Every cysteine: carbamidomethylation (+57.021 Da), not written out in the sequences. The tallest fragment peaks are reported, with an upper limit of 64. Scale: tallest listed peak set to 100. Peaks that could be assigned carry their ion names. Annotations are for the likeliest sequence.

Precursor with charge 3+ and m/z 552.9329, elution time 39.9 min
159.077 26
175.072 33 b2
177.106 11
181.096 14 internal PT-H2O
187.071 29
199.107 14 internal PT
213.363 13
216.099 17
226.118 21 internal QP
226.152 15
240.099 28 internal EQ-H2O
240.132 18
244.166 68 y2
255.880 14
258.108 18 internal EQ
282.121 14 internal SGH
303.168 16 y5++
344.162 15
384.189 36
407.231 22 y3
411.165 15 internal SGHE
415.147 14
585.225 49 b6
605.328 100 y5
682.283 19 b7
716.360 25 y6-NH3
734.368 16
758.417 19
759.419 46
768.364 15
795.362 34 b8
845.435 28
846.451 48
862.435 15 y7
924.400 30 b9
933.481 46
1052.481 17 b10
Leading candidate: SSSGHEPLEQPTYPK, 99%
Modifications: none | Monoisotopic mass: 1655.7791 Da | Precursor mass error: -1.4 ppm | Explained intensity: 56% | Bonds covered: 8 of 14 | Organism: Ramazzottius varieornatus

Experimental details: Species listed for the study: Ramazzottius varieornatus and Hypsibius exemplaris. Two tardigrade species with different desiccation tolerance were compared by proteomics of their isolated storage cells, aiming to identify protein differences that could explain the tolerance disparity. Storage cells were isolated from starved adult animals of each species. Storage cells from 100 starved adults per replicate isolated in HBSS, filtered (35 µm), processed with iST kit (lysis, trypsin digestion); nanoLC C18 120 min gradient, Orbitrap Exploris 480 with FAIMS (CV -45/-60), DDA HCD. Sample details: material: storage cells; treatment: starved 48 h. The digestion used trypsin. Peptides were fragmented with HCD and the spectra were recorded on Orbitrap Exploris 480.